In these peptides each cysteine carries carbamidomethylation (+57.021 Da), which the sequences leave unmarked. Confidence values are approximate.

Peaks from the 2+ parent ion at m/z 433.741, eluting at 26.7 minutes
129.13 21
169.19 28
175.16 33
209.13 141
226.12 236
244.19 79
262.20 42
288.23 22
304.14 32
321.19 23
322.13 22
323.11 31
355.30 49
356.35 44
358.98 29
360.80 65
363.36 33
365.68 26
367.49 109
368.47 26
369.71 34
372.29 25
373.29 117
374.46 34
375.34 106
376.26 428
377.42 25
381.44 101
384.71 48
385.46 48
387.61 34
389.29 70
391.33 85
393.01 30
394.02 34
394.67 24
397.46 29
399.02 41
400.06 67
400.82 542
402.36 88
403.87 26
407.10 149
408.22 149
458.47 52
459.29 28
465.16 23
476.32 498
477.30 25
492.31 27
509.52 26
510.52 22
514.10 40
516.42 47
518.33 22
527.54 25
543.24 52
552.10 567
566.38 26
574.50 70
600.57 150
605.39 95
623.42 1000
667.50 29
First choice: DKFTISR
ID confidence: 0.90
Modifications: none; Chemical formula: C38H63N11O12; Explained intensity: 45%; Bond coverage: 6 of 6; Neutral mass: 865.467 Da
Identified fragments:
y1+	175.16
b2-H2O+	226.12
y2+	262.20
y6-H2O++	367.49
b3-H2O+	373.29
b3-H2O+ iso1	374.46
y3+	375.34
y6++	376.26
b3+	391.33
y4+	476.32
y4+ iso1	477.30
b4+	492.31
b5+	605.39
y5+	623.42

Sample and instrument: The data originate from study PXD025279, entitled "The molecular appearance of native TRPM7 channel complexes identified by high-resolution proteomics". Proteolytic enzyme: trypsin. Note that the instrument was LTQ Orbitrap Elite. Low-resolution MS/MS; allow 0.5 m/z on fragment masses.